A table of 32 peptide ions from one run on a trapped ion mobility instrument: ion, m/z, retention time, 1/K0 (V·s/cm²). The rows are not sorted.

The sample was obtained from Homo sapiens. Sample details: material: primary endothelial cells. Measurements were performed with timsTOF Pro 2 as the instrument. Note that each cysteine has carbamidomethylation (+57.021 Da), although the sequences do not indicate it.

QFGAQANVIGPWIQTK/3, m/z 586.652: 46.3 min, 1/K0 0.885
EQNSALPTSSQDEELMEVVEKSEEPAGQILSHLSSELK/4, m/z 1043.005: 61.4 min, 1/K0 1.190
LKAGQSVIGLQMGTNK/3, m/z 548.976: 25.3 min, 1/K0 0.788
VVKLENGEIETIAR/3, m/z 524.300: 25.0 min, 1/K0 0.814
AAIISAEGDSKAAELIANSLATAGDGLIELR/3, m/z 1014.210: 61.6 min, 1/K0 1.256
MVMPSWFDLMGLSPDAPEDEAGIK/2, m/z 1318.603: 62.7 min, 1/K0 1.327
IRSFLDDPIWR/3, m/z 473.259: 45.7 min, 1/K0 0.759
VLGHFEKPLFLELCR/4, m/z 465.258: 44.4 min, 1/K0 0.817
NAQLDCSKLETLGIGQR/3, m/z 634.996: 30.5 min, 1/K0 0.914
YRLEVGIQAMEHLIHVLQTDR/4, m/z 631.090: 60.4 min, 1/K0 0.860
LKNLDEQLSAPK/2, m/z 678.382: 17.1 min, 1/K0 1.023
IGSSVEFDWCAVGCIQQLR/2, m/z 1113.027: 54.6 min, 1/K0 1.206
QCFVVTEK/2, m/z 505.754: 15.3 min, 1/K0 0.851
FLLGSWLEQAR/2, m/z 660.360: 55.5 min, 1/K0 0.965
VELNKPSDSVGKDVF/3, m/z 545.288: 26.1 min, 1/K0 0.761
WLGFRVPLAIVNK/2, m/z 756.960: 54.9 min, 1/K0 1.075
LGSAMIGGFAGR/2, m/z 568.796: 30.0 min, 1/K0 0.877
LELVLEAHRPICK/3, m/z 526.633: 25.2 min, 1/K0 0.824
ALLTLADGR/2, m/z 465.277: 27.8 min, 1/K0 0.820
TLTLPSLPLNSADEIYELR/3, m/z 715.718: 59.9 min, 1/K0 0.925
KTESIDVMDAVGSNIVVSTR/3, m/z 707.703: 42.7 min, 1/K0 0.985
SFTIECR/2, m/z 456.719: 16.2 min, 1/K0 0.803
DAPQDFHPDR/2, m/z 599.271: 9.9 min, 1/K0 0.909
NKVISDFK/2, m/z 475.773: 11.1 min, 1/K0 0.849
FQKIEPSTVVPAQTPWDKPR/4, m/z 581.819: 33.0 min, 1/K0 0.892
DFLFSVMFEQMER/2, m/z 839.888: 62.7 min, 1/K0 1.083
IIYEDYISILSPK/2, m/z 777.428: 54.7 min, 1/K0 1.114
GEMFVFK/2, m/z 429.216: 33.0 min, 1/K0 0.763
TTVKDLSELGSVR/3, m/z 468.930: 24.9 min, 1/K0 0.768
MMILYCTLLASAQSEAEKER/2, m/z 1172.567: 54.6 min, 1/K0 1.355
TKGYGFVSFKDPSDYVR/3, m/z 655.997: 33.1 min, 1/K0 0.917
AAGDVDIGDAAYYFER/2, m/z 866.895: 44.5 min, 1/K0 1.077